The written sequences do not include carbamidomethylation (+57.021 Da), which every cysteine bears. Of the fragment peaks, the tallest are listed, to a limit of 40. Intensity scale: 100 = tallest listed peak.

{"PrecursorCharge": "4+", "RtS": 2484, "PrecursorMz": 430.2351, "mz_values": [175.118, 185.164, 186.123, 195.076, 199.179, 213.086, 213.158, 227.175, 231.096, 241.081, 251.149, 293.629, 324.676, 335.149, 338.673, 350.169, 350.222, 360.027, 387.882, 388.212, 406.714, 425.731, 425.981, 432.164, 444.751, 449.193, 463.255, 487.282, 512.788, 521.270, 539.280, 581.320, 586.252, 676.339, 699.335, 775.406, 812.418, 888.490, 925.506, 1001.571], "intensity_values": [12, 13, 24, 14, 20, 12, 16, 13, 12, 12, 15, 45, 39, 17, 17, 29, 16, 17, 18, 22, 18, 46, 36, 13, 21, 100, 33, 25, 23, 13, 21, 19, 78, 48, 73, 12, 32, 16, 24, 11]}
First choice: EEGKIHVLILHNCR (prob. 0.99)
Chemical formula: C74H124N24O21S
Calculated mass: 1716.9094 Da
Matched intensity: 89%
From protein: Titin (Ttn, A2ASS6)
Protein positions: 13945-13958
Taxon: Mus musculus
Neutral mass: 1716.911 Da
Peak identities:
175.118  y1
185.164  internal VL-CO
186.123  internal GK
199.179  internal LI-CO
213.158  internal VL
227.175  internal LI
231.096  a2
241.081  b2-H2O
251.149  internal IH
293.629  y4(2+)
335.149  y2
338.673  b6-H2O(2+)
350.169  y5(2+)
387.882  y9(3+)
388.212  b7-H2O(2+)
406.714  y6(2+)
425.731  parent-H2O(4+)
425.981  parent-NH3(4+)
432.164  y3-NH3
444.751  b8-H2O(2+)
449.193  y3
463.255  y7(2+)
487.282  y12(3+)
512.788  y8(2+)
539.280  b5-H2O
581.320  y9(2+)
586.252  y4
676.339  b6-H2O
699.335  y5
775.406  b7-H2O
812.418  y6
888.490  b8-H2O
925.506  y7
1001.571  b9-H2O

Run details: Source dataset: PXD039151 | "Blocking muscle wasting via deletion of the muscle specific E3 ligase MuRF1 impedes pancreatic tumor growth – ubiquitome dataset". The sample was obtained from Mus musculus. Sample conditions: material: tibialis anterior muscle (pooled); extract: diGly (K-ε-GG) ubiquitin remnant peptide enrichment. Protease for the digest: trypsin. The spectra come from Orbitrap Fusion Lumos, and fragmentation was by HCD.